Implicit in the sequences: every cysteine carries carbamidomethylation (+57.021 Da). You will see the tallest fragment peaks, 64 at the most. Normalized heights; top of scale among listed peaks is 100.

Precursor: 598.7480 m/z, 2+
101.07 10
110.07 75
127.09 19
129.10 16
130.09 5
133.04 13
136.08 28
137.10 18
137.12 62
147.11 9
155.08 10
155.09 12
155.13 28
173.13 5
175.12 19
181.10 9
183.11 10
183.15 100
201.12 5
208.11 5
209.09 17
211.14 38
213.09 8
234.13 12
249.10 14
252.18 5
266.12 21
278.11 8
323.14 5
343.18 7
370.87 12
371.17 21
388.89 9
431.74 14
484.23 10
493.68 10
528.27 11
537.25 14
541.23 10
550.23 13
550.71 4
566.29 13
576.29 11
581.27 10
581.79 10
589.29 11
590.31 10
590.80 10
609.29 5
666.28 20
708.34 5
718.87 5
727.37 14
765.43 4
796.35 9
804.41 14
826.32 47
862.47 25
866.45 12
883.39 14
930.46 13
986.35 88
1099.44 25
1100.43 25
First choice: PLCCQ[Deamidated]TTCR
Confidence: 99%
Not ruled out: n/a
Modifications: deamidation on Q5
Calculated mass: 1195.4784 Da
Matched intensity: 39%
Backbone bonds with an ion: 6 of 8
Observed mass: 1195.481 Da
Residues whose order the peaks leave open: T6-C8
Identified fragments:
a2: 183.15
y7: 986.35
y6: 826.32
b2: 211.14
y8 M+1: 1100.43
y8: 1099.44
b3: 371.17
y5: 666.28
y1: 175.12
y4: 537.25
imm C(cam): 133.04
y8^2: 550.23
y7^2: 493.68
a3: 343.18

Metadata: Source organism: Homo sapiens. Enzyme used for proteolysis: trypsin. Fragmentation was done with HCD.